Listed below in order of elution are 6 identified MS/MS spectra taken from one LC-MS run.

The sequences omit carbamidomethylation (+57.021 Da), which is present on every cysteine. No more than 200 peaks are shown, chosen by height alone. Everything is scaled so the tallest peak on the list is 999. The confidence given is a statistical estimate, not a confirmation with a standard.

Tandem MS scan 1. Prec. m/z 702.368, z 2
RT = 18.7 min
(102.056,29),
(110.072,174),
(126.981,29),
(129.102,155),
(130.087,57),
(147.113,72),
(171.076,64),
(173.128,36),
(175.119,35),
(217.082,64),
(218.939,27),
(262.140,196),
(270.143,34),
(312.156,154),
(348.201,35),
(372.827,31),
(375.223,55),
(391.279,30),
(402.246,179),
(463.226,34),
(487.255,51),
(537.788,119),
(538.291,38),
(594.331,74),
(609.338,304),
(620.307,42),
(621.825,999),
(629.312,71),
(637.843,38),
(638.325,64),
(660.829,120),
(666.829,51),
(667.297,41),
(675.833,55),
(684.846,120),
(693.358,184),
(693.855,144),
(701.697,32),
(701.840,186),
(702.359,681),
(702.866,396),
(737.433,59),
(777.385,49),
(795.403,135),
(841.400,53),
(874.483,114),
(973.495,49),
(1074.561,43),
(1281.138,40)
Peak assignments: 147.113 -> y1 +K, 262.140 -> y2 +D, 375.223 -> y3 +I, 609.338 -> y5 +PH, 737.433 -> y6 +K, 874.483 -> y7 +H, 1074.561 -> y9 +AE, 537.788 -> y9++, 594.331 -> y10++ +I, 637.843 -> y11++ +S, 217.082 -> b2 +ES, 667.297 -> b6, 795.403 -> b7 +K, 629.312 -> b11++, 129.102 -> y1-H2O, 130.087 -> y1-NH3, 312.156 -> b3-H2O, 777.385 -> b7-H2O, 620.307 -> b11-H2O++, 102.056 -> a1, 693.358 -> p-H2O++, 348.201 -> internal PHI, 110.072 -> immonium H, 538.291 -> y9++ iso1, 693.855 -> p-H2O++ iso1
Rank 1: ESIAEHKPHIDK
Estimated probability: 0.99
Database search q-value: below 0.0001
Protein's organism: Homo sapiens

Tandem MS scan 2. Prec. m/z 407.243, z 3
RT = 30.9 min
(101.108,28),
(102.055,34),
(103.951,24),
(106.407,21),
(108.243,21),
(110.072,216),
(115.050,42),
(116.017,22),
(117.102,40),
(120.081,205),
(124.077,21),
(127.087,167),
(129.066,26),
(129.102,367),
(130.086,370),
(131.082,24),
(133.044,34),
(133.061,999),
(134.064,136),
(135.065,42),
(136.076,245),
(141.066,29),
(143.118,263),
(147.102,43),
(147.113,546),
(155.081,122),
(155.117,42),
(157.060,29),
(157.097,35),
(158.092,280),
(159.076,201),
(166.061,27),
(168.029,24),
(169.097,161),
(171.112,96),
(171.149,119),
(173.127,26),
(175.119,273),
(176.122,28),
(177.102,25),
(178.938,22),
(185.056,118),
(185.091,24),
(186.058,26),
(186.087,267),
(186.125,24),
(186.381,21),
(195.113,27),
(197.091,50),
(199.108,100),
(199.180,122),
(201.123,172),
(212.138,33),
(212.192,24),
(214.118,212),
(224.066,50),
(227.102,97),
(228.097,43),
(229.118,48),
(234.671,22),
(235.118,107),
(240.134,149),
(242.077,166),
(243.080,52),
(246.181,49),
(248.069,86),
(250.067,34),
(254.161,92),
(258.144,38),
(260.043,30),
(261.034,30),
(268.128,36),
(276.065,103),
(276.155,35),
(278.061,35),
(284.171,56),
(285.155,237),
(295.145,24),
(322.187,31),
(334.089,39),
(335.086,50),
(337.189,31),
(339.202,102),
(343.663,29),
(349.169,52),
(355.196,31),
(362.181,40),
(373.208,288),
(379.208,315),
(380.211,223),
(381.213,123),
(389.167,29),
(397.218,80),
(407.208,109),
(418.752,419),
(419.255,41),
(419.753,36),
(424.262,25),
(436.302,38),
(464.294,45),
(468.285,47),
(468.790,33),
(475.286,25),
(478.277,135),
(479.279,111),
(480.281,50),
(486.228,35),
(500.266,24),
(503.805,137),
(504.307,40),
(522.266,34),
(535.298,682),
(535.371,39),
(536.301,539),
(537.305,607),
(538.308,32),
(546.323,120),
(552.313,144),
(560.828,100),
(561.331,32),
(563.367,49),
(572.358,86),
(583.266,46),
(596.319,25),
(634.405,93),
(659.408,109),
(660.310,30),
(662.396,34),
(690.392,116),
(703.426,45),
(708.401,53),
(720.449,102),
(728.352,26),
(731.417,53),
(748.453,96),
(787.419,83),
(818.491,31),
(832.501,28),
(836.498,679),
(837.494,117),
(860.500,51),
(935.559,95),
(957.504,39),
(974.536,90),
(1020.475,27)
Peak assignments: 147.113 -> y1 +K, 276.155 -> y2 +E, 373.208 -> y3 +P, 836.498 -> y7, 418.752 -> y7++, 935.559 -> y8 +V, 468.285 -> y8++, 503.805 -> y9++ +A, 560.828 -> y10++ +N, 214.118 -> b2 +VN, 285.155 -> b3 +A, 424.262 -> b8++, 537.305 -> b10++ +PE, 129.102 -> y1-H2O, 130.086 -> y1-NH3, 258.144 -> y2-H2O, 355.196 -> y3-H2O, 818.491 -> y7-H2O, 552.313 -> y10-NH3++, 197.091 -> b2-NH3, 268.128 -> b3-NH3, 186.125 -> a2, 464.294 -> internal PRPI, 690.392 -> internal PRPIPE, 101.108 -> immonium K, 102.055 -> immonium E, 419.255 -> y7++ iso1, 419.753 -> y7++ iso2, 468.790 -> y8++ iso1, 504.307 -> y9++ iso1, 561.331 -> y10++ iso1, 837.494 -> y7 iso1
Rank 1: VNAVPRPIPEK
Estimated probability: 0.99
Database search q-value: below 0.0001
Protein's organism: Homo sapiens

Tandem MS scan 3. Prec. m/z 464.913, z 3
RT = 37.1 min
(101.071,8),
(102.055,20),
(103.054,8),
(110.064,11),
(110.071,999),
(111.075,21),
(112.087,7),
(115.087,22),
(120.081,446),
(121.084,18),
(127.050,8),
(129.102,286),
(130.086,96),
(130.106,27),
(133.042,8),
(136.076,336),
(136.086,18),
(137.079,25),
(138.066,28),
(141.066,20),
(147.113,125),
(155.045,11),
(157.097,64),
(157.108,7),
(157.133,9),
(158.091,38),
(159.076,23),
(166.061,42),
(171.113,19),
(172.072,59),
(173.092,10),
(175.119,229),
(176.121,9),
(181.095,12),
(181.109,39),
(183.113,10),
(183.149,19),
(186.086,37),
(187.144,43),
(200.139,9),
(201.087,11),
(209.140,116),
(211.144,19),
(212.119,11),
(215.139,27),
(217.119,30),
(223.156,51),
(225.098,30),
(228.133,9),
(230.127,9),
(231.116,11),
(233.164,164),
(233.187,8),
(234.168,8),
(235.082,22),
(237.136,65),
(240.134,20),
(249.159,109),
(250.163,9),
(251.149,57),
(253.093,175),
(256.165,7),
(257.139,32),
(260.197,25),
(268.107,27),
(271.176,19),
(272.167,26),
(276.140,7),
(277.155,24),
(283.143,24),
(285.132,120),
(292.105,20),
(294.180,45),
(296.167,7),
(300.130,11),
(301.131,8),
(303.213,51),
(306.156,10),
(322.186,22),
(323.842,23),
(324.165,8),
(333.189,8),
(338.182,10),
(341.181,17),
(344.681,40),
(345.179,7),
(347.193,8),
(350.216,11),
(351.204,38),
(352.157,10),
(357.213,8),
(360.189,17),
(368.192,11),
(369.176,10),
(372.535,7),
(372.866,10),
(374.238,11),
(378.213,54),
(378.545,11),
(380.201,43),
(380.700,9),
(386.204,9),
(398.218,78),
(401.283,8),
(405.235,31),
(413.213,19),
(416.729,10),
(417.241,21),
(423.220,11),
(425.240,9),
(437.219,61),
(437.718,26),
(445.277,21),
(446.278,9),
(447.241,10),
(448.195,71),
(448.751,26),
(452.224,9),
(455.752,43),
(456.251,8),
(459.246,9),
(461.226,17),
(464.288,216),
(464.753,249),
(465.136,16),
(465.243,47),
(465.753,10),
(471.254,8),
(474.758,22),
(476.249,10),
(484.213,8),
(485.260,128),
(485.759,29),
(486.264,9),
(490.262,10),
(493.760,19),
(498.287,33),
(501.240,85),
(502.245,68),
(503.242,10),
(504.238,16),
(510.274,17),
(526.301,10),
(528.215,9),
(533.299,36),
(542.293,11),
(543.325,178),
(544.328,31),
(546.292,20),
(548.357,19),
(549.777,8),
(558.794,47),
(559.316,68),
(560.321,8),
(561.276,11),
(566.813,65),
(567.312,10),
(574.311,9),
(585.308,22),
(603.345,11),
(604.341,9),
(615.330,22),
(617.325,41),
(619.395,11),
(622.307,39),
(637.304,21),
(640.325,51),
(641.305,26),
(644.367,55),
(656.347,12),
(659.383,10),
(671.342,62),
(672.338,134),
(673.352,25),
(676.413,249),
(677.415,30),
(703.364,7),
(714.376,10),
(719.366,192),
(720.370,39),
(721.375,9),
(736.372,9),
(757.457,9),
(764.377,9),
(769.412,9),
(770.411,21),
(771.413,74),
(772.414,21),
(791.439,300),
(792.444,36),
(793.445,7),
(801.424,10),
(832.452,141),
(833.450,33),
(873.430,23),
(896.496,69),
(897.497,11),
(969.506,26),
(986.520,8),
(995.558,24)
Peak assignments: 175.119 -> y1 +R, 501.240 -> y4 +DNP, 640.325 -> y11++, 211.144 -> b2 +IP, 791.439 -> b7, 157.108 -> y1-H2O, 158.091 -> y1-NH3, 484.213 -> y4-NH3, 183.149 -> a2, 112.087 -> immonium R-NH3, 176.121 -> y1 iso1, 792.444 -> b7 iso1, 793.445 -> b7 iso2
Rank 1: IPLPPSWTDNPR
Estimated probability: 0.90
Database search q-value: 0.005
Protein's organism: Homo sapiens
Likely interfering peptide: FIHVSHLNANIK/3 at m/z 464.93, with 147.113 -> y1, 260.197 -> y2, 374.238 -> y3, 398.218 -> b3, 445.277 -> y4, 559.316 -> y5, 721.375 -> b6, 896.496 -> y8, 995.558 -> y9

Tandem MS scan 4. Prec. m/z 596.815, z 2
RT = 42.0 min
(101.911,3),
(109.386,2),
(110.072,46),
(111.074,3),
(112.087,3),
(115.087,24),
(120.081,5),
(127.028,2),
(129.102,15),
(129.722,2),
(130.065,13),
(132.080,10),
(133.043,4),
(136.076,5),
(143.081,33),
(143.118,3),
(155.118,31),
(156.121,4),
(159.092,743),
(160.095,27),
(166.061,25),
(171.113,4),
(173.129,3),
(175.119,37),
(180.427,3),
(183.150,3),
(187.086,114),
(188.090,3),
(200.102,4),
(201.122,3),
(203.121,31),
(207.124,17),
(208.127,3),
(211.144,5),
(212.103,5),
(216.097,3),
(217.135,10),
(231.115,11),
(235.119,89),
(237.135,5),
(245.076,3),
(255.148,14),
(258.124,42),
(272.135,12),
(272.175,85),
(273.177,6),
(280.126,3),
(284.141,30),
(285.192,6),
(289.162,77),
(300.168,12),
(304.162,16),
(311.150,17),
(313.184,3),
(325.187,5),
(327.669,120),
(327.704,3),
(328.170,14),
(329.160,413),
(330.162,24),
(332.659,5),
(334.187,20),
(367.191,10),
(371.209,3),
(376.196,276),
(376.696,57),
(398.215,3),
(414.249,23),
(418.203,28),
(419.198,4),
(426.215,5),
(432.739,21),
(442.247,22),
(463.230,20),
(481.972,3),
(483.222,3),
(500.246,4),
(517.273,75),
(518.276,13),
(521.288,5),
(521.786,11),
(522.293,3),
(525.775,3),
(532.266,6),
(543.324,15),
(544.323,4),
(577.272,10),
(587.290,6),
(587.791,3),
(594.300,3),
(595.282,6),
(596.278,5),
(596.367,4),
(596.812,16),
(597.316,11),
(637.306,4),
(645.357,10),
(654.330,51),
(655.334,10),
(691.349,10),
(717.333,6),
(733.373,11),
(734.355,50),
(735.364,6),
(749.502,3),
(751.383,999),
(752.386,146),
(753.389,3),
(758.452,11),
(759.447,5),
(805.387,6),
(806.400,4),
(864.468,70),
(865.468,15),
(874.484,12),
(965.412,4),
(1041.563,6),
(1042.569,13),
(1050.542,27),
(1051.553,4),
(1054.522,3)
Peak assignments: 175.119 -> y1 +R, 289.162 -> y2 +N, 418.203 -> y3 +E, 517.273 -> y4 +V, 654.330 -> y5 +H, 327.669 -> y5++, 751.383 -> y6 +P, 376.196 -> y6++, 864.468 -> y7 +I, 432.739 -> y7++, 1050.542 -> y8 +W, 525.775 -> y8++, 143.081 -> b2 +AA, 329.160 -> b3 +W, 442.247 -> b4 +I, 272.135 -> y2-NH3, 500.246 -> y4-NH3, 637.306 -> y5-NH3, 733.373 -> y6-H2O, 734.355 -> y6-NH3, 367.191 -> y6-H2O++, 311.150 -> b3-H2O, 521.288 -> b5-H2O, 115.087 -> a2, 414.249 -> a4, 596.812 -> p++, 183.150 -> internal IP-CO, 207.124 -> internal PH-CO, 211.144 -> internal IP, 235.119 -> internal PH, 237.135 -> internal HV, 258.124 -> internal AW, 272.175 -> internal WI-CO, 300.168 -> internal WI, 334.187 -> internal PHV, 371.209 -> internal AWI, 463.230 -> internal PHVE, 577.272 -> internal PHVEN, 110.072 -> immonium H, 112.087 -> immonium R-NH3, 159.092 -> immonium W, 111.074 -> immonium H iso1, 160.095 -> immonium W iso1, 208.127 -> internal PH-CO iso1, 273.177 -> internal WI-CO iso1, 328.170 -> y5++ iso1, 330.162 -> b3 iso1, 376.696 -> y6++ iso1, 518.276 -> y4 iso1, 522.293 -> b5-H2O iso1, 597.316 -> p++ iso1, 655.334 -> y5 iso1, 735.364 -> y6-NH3 iso1, 752.386 -> y6 iso1, 753.389 -> y6 iso2, 865.468 -> y7 iso1, 1051.553 -> y8 iso1
Rank 1: AAWIPHVENR
Estimated probability: 0.99
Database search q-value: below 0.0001
Protein's organism: Homo sapiens

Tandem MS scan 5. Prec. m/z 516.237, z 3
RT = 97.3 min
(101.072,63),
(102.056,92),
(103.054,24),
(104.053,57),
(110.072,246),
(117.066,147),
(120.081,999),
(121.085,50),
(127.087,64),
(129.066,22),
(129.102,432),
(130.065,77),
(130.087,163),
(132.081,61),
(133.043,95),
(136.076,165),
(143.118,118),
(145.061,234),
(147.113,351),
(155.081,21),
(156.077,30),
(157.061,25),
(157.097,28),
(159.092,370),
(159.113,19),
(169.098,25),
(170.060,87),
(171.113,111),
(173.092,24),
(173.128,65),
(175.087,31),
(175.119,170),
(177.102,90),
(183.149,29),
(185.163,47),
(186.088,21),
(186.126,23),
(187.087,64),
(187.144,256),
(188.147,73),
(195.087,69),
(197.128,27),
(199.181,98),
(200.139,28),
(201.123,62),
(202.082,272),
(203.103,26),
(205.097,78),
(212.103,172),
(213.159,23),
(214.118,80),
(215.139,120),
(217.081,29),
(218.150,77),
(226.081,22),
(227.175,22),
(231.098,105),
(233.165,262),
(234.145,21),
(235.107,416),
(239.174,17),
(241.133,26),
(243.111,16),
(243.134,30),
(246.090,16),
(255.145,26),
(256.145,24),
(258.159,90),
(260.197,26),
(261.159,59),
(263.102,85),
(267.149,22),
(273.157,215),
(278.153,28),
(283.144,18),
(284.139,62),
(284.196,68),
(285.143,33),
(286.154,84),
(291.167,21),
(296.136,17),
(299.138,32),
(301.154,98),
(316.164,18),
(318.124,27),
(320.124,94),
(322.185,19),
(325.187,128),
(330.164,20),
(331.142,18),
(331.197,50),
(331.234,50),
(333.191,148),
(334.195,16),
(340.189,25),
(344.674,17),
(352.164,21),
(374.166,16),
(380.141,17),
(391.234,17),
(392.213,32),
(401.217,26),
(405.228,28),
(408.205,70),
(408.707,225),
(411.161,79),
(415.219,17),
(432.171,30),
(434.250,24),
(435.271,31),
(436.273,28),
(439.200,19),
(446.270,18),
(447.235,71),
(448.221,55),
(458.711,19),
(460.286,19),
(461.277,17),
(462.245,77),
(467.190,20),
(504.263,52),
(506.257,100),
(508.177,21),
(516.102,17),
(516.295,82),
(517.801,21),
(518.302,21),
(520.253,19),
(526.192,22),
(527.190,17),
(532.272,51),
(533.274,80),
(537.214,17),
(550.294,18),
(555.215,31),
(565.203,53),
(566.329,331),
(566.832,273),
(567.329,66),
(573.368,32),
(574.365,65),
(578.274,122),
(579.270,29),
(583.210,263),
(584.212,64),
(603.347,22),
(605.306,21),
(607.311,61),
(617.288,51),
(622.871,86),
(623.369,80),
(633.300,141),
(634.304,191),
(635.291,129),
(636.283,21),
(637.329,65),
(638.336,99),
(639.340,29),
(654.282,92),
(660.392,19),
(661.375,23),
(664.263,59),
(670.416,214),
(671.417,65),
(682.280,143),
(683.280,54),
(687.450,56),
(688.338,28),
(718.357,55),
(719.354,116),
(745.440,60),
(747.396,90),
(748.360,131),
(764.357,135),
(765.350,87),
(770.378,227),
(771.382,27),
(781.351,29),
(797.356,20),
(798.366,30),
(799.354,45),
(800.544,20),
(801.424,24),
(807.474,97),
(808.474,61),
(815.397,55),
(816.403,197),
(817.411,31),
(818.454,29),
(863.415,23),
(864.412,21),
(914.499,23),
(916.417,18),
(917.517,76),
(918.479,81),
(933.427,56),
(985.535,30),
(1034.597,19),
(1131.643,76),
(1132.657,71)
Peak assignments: 147.113 -> y1 +K, 234.145 -> y2 +S, 291.167 -> y3 +G, 392.213 -> y4 +T, 506.257 -> y5 +N, 634.304 -> y6 +Q, 748.360 -> y7 +N, 933.427 -> y9 +GQ, 263.102 -> b2 +DF, 320.124 -> b3 +G, 467.190 -> b4 +F, 799.354 -> b7 +FGQ, 129.102 -> y1-H2O, 130.087 -> y1-NH3, 273.157 -> y3-H2O, 617.288 -> y6-NH3, 916.417 -> y9-NH3, 458.711 -> y9-NH3++, 235.107 -> a2, 439.200 -> a4, 352.164 -> internal FGF, 101.072 -> immonium Q, 120.081 -> immonium F, 121.085 -> immonium F iso1
Rank 1: DFGFFGQNQNTGSK
Estimated probability: 0.99
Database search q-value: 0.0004
Protein's organism: Homo sapiens
Likely interfering peptide: ARFEELCSDLFR/3 at m/z 514.92, with 175.119 -> y1, 322.185 -> y2, 435.271 -> y3, 550.294 -> y4, 633.300 -> b5, 637.329 -> y5, 797.356 -> y6

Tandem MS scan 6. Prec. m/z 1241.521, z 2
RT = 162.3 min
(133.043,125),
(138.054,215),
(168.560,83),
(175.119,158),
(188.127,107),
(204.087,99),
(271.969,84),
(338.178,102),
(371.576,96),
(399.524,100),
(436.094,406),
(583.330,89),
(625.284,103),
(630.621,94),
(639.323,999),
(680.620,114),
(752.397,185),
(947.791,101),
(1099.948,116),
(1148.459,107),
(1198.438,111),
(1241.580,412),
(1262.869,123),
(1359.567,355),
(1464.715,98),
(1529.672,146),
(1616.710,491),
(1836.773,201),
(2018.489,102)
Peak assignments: 175.119 -> y1 +R, 338.178 -> y2 +Y, 639.323 -> y5 +PGF, 752.397 -> y6 +L, 1359.567 -> y11, 1529.672 -> y13 +GL, 1616.710 -> y14 +S, 1836.773 -> y16 +GY, 436.094 -> b3 +CDC, 133.043 -> a1
Rank 1: CDCPLGYSGLSCEACLPGFYR
Estimated probability: 0.90
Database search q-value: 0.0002
Protein's organism: Homo sapiens

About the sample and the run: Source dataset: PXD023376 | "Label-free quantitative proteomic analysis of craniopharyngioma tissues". Taxon: Homo sapiens. Protein cleavage by trypsin. The peptide ions were fragmented by HCD; the mass spectrometer was Q Exactive Plus.